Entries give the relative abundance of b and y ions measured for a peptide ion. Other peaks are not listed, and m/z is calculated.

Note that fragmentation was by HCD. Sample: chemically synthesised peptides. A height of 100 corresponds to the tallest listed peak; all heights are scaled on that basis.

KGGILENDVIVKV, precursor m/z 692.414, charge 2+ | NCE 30
186.124 3 b_2
246.181 100 y_2
345.250 25 y_3
356.229 11 b_4
458.334 5 y_4
463.751 8 b_9^2+
469.313 7 b_5
520.293 7 b_10^2+
557.402 7 y_5
598.356 10 b_6
827.426 27 b_8
915.515 7 y_8
926.494 48 b_9
1028.599 5 y_9
1039.578 70 b_10
1138.647 66 b_11
1255.726 5 y_12

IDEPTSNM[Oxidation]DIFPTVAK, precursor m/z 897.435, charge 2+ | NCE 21
147.113 2 y_1
218.150 11 y_2
229.118 4 b_2
317.218 3 y_3
358.161 5 b_3
418.266 1 y_4
455.214 1 b_4
515.319 29 y_5
556.261 3 b_5
643.293 2 b_6
662.387 16 y_6
718.858 100 y_13^2+
757.336 2 b_7
775.471 2 y_7
783.379 16 y_14^2+
840.893 2 y_15^2+
890.498 3 y_8
904.372 2 b_8
1019.399 1 b_9
1037.534 3 y_9
1132.483 4 b_10
1151.577 3 y_10
1238.609 4 y_11
1279.551 6 b_11
1339.656 2 y_12
1436.709 3 y_13
1576.720 2 b_14

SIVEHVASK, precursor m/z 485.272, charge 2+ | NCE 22
147.113 5 y_1
201.123 53 b_2
234.145 7 y_2
300.192 11 b_3
305.182 6 y_3
385.214 69 y_7^2+
404.250 5 y_4
429.234 4 b_4
441.756 8 y_8^2+
541.309 17 y_5
566.293 4 b_5
665.362 5 b_6
670.352 33 y_6
736.399 7 b_7
769.420 100 y_7
823.431 4 b_8